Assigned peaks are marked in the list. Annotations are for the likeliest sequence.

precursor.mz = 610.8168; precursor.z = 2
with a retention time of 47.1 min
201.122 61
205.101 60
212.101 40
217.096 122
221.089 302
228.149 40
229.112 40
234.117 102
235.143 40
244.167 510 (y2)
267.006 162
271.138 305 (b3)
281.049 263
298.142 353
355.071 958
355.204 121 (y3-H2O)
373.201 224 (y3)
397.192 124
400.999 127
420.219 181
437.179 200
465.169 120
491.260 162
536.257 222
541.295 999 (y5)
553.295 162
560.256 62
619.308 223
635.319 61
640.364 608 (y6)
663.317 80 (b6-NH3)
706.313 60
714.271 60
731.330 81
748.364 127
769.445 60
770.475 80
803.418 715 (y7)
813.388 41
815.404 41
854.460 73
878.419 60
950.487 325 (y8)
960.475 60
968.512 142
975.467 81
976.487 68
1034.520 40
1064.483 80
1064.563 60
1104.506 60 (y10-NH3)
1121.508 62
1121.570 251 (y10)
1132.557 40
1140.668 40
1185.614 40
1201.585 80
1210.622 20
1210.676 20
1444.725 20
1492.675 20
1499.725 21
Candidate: VGNFYVPAEPK, confident
Modified residues: none; Chemical formula: C58H85N13O16; Mass error: -3.8 ppm; Share of listed intensity explained: 42%; Bond coverage: 7 of 10; Order taken from the database: G2-N3, P7-A8, P10-K11

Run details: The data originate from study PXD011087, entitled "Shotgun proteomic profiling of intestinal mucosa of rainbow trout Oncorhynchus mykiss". The material is from Oncorhynchus mykiss. The proteins underwent trypsin digestion. Mass spectrometer used: TripleTOF 5600.